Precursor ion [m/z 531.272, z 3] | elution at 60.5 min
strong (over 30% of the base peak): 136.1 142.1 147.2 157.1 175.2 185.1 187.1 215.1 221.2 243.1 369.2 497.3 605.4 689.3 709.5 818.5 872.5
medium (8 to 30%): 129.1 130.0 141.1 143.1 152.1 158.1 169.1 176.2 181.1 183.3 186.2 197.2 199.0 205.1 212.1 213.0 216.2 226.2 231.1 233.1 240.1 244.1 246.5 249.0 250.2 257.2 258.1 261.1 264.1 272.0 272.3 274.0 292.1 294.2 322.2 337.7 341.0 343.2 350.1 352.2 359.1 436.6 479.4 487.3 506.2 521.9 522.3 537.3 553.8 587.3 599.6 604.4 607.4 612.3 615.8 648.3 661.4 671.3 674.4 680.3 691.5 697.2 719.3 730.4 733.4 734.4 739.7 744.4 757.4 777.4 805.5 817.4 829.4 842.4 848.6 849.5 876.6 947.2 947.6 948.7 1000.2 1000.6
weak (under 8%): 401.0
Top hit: LTFTEQYPDKPPR [99%]
Molecular formula: C73H110N18O22
Monoisotopic mass: 1590.8042 Da
Protein match: UBC core domain-containing protein (AB1Y20_021076, A0AB34JJD6)
Location: 59-71
Annotation:
136.1 → immonium Y
157.1 → y1-H2O
175.2 → y1
185.1 → y3²⁺
187.1 → a2
197.2 → b2-H2O
215.1 → b2
272.3 → y2
369.2 → y3
497.3 → y4
612.3 → b10²⁺ or y5
615.8 → y10²⁺
689.3 → y11²⁺
709.5 → y6 or b12²⁺
872.5 → y7
1000.6 → y8

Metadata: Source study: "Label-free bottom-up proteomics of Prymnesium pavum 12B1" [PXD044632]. The sample was obtained from Prymnesium parvum. Recorded for this sample: strain: 12B1; material: lyophilized cell pellet; extract: tryptic peptides (urea/SDS lysate). For digestion, trypsin was used. Acquisition details: instrument Orbitrap Fusion, fragmentation HCD. Fragment tolerance: 0.5 m/z.